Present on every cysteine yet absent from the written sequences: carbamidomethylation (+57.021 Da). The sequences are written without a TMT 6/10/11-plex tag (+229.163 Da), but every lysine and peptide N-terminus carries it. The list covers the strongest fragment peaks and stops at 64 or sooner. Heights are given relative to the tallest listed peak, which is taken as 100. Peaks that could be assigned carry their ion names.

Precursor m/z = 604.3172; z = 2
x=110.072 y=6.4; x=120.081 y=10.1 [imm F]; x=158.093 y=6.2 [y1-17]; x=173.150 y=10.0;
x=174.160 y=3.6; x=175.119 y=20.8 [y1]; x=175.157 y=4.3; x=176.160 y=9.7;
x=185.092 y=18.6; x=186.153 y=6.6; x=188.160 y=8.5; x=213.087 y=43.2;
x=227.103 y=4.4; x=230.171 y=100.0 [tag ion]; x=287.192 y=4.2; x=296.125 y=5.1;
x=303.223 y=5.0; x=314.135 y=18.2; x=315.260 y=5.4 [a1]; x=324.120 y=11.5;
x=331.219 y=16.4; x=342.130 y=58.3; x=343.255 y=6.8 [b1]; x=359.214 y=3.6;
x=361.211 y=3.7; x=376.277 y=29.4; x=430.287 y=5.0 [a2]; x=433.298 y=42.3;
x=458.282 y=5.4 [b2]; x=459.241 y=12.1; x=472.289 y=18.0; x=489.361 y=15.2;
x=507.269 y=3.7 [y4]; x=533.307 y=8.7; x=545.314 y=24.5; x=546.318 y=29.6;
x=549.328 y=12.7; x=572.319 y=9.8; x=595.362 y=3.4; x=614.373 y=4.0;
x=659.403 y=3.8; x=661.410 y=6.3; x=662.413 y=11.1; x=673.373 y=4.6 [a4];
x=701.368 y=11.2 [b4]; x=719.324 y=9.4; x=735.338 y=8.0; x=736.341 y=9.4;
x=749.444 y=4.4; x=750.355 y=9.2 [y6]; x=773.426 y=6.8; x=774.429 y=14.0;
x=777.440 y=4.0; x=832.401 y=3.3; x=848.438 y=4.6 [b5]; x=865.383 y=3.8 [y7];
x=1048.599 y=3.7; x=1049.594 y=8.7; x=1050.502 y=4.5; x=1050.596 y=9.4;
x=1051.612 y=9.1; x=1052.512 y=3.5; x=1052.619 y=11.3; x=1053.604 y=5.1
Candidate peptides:
#1 IDNEFNAR	0.90
Formula: C49[13C]4H83N14[15N]O17
Calculated mass: 1206.6196 Da
Matched intensity: 25%
Backbone bonds with an ion: 5 of 7
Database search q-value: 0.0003
Protein match: Importin subunit beta-1 (KAP95, Q06142)
Position in protein: 510-517
Protein's organism: Saccharomyces cerevisiae
Observed mass: 1206.620 Da
Residues whose order the peaks leave open: N3-E4, N6-A7

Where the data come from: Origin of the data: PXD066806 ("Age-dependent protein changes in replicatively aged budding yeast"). The sample material stems from Saccharomyces cerevisiae. Digestion enzyme: trypsin. MS instrument: Q Exactive.